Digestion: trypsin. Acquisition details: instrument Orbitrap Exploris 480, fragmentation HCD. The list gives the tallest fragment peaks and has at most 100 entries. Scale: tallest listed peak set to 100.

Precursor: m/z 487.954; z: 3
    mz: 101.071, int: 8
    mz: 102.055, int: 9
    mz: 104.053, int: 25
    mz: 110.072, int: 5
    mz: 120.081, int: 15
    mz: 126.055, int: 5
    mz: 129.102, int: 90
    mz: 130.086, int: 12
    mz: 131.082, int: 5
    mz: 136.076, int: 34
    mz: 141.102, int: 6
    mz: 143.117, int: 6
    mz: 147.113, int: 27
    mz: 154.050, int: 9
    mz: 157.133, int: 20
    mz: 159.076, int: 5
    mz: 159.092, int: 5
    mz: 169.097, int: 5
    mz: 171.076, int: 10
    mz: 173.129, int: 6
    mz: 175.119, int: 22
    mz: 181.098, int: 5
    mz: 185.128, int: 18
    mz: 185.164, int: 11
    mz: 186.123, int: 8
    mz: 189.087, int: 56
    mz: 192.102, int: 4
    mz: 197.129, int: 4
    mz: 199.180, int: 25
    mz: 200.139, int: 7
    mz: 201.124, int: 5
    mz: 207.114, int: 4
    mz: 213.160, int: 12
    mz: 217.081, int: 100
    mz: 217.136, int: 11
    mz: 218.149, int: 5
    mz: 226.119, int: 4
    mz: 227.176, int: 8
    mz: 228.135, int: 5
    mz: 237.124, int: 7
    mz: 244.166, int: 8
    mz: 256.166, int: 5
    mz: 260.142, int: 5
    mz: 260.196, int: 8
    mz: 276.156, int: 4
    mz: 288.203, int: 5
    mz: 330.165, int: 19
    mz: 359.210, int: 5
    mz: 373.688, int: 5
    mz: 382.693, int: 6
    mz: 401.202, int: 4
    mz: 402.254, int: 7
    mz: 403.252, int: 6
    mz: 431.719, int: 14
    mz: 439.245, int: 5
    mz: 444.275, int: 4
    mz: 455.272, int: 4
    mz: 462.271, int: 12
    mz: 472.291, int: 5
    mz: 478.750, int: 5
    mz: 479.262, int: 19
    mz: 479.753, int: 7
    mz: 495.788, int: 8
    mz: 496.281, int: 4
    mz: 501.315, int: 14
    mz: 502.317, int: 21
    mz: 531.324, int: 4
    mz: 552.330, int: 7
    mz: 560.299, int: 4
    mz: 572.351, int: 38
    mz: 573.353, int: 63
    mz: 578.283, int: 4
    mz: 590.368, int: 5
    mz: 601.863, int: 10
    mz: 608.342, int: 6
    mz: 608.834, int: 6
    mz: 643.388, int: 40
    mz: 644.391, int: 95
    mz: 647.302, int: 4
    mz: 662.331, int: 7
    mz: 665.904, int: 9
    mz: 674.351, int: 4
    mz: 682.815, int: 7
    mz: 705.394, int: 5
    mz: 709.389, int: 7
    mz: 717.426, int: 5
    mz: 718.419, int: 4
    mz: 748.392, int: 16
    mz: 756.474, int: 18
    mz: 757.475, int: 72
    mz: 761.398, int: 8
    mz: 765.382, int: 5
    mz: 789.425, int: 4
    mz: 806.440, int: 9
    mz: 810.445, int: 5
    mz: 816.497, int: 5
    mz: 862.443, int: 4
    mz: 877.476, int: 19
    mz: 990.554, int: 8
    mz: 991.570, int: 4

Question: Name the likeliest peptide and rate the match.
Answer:
- MKVLIATDKPFAK, probability 99%

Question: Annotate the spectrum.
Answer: y1 (147.113) | y2 (218.149) | y4 (462.271) | y5 (590.368) | y6 (705.394) | y7 (806.440) | y8 (877.476) | y8++ (439.245) | y9 (990.554) | y9++ (495.788) | y10++ (552.330) | y11++ (601.863) | y12++ (665.904) | y12+++ (444.275) | b2 (260.142) | b3 (359.210) | b4 (472.291) | b7 (757.475) | y1-H2O (129.102) | y1-NH3 (130.086) | y2-H2O (200.139) | y2-NH3 (201.124) | y7-NH3 (789.425) | b4-NH3 (455.272) | b4-NH3++ (228.135) | imm. M (104.053) | imm. F (120.081)
Likely also present: SELAAVNIR, 2+, precursor 486.78. Ions: y1 (175.119) | b2 (217.081) | y2 (288.203) | b3 (330.165) | b4 (401.202) | y4 (501.315) | y5 (572.351) | y6 (643.388) | y7 (756.474)